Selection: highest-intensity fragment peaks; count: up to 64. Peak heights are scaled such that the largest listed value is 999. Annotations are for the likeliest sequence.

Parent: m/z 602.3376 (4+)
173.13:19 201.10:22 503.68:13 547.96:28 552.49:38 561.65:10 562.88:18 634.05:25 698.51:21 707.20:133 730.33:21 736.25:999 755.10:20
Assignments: y8++ (634.05) | y9++ (698.51) | y15+++ (707.20) | y16+++ (736.25) | b2+ (201.10)
Assignment: TVSPDRLELEAAQK(+304.21)FLER 0.90
Modifications: a TMTpro tag on K14
Molecular formula: C100[13C]7H177N27[15N]2O33
Theoretical neutral mass: 2405.3239 Da
Error: -1.1 ppm
Intensity explained: 88%
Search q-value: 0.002
Protein match: Importin subunit beta-1 (KPNB1, Q14974)
Residues: 10-27

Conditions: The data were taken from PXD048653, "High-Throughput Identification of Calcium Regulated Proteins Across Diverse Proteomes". The material is from Homo sapiens. HEK293T lysate mixed with EGTA, CaCl2, MgCl2 or both, heated 42-62 °C, soluble fraction collected; reduced, alkylated, SP3 cleanup, LysC/trypsin digestion, TMTpro labelling, fractionation; Orbitrap Eclipse LC-MS/MS. Conditions of this sample: strain: HEK293T; material: cell lysate, soluble fraction after heating; treatment: thermal gradient 42-62 °C (PISA); fraction: 2. Proteins were proteolysed with trypsin. How were the spectra acquired? On Orbitrap Eclipse, using CID. Fragment tolerance: 0.5 m/z.